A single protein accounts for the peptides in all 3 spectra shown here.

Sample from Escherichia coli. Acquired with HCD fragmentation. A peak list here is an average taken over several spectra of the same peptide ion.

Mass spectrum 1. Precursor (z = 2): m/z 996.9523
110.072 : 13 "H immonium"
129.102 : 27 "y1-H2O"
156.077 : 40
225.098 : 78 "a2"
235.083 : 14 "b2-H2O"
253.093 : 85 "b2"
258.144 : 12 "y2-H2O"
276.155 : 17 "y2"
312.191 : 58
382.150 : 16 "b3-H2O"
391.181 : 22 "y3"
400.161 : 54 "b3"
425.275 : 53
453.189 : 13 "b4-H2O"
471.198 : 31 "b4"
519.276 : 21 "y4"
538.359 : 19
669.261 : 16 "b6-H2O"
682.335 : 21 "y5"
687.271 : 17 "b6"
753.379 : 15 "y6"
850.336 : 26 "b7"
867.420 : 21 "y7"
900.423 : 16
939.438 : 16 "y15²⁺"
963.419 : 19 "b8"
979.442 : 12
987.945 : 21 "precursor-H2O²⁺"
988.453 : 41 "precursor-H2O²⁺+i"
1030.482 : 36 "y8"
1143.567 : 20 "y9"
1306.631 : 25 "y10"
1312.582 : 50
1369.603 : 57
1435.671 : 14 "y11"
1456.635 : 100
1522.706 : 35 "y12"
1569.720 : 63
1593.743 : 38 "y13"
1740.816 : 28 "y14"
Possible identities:
1. N[Deamidated]HFASEYIYNAYKDEK 0.99

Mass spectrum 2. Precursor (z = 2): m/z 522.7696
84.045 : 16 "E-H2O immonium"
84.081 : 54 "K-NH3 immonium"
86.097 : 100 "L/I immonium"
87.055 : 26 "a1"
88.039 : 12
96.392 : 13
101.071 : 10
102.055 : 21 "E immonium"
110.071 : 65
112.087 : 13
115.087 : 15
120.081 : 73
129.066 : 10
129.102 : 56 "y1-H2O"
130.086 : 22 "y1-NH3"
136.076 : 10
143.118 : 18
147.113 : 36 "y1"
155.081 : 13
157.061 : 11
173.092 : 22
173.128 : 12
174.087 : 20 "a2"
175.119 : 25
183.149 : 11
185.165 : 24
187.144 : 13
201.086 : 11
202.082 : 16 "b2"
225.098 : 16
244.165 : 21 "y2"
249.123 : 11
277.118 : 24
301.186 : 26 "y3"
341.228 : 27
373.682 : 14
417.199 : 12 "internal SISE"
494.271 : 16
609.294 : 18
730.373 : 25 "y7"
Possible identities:
1. NSISENVGPK 0.99

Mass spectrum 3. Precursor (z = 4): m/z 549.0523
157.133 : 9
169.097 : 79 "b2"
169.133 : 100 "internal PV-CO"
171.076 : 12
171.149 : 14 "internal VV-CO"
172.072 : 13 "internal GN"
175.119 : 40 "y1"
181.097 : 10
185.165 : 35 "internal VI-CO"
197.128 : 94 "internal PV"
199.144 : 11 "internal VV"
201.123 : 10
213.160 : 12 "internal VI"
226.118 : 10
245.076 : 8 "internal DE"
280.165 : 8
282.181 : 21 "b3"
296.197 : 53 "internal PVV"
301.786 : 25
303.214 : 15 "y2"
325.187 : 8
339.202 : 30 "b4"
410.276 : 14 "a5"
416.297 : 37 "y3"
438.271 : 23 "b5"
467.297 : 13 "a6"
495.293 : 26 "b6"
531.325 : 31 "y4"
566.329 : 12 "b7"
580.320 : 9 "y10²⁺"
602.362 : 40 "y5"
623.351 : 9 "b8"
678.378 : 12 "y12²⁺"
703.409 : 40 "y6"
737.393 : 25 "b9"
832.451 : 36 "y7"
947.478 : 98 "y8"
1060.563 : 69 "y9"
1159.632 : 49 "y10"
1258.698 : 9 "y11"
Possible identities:
1. PAIGVGAGNTPVVIDETADIKR 0.99

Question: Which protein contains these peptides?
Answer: Bifunctional aldehyde-alcohol dehydrogenase AdhE (adhE, P0A9Q7).

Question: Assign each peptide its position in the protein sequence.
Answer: NHFASEYIYNAYKDEK (69-84), PAIGVGAGNTPVVIDETADIKR (208-229), NSISENVGPK (427-436).

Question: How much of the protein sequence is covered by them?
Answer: Covered: 48 of 891 residues = 5%.